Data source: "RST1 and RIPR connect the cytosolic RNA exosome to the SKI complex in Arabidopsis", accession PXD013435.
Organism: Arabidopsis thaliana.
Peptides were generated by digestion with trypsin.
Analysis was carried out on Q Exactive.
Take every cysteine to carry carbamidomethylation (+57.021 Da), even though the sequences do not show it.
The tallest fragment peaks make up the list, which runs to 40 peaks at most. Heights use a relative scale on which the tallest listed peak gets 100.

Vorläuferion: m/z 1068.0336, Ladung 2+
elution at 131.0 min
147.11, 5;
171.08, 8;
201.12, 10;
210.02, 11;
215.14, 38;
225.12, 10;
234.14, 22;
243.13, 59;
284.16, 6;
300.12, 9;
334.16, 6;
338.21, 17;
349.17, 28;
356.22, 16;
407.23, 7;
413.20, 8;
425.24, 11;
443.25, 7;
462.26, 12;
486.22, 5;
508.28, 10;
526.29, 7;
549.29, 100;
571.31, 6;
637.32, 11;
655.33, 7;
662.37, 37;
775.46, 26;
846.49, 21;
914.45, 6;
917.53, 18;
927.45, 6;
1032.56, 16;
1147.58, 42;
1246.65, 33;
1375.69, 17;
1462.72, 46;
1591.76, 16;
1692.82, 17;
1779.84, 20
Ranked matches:
1. ELLSTESEVDDAALISIDSK [0.99]
Mass error: -0.1 ppm
Intensity explained: 87%
Backbone bonds with an ion: 18 of 19
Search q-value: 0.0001
Order not shown by the fragments: E1-L2
Ion assignments:
| m/z | ion |
|---|---|
| 147.11 | y1 |
| 201.12 | LS internal |
| 215.14 | a2 |
| 225.12 | b2-H2O |
| 234.14 | y2 |
| 243.13 | b2 |
| 338.21 | b3-H2O |
| 349.17 | y3 |
| 356.22 | b3 |
| 425.24 | b4-H2O |
| 443.25 | b4 |
| 462.26 | y4 |
| 526.29 | b5-H2O |
| 549.29 | y5 |
| 655.33 | b6-H2O |
| 662.37 | y6 |
| 775.46 | y7 |
| 846.49 | y8 |
| 917.53 | y9 |
| 1032.56 | y10 |
| 1147.58 | y11 |
| 1246.65 | y12 |
| 1375.69 | y13 |
| 1462.72 | y14 |
| 1591.76 | y15 |
| 1692.82 | y16 |
| 1779.84 | y17 |